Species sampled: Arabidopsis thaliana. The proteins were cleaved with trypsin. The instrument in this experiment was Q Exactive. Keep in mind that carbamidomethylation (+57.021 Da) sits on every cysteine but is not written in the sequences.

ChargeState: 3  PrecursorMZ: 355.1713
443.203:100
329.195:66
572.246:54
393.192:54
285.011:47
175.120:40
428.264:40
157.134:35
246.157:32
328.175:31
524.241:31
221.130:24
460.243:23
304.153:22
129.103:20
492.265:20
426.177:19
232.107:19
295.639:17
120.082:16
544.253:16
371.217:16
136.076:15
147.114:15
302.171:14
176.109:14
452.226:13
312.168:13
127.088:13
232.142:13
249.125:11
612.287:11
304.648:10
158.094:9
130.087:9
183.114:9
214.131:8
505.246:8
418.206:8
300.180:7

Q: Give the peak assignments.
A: 158.094 [y1-NH3], 175.120 [y1], 214.131 [b2], 246.157 [y2], 300.180 [a3], 328.175 [b3], 329.195 [y3-CH4SO], 393.192 [y3], 426.177 [b4-NH3], 428.264 [y4-CH4SO], 443.203 [b4], 492.265 [y4], 544.253 [a5], 572.246 [b5]

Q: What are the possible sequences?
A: RGNDEVM[+15.9949]AR
Chance of being right: 99%
Other candidates: none

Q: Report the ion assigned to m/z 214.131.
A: It is b2 at m/z 214.131: the first 2 residues (RG), charge 1+.

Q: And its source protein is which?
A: Aconitate hydratase 2, mitochondrial (ACO2, Q94A28), residues 814 to 822; number of other genes with the same peptide: 2.

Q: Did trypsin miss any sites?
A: 1 missed: after R1.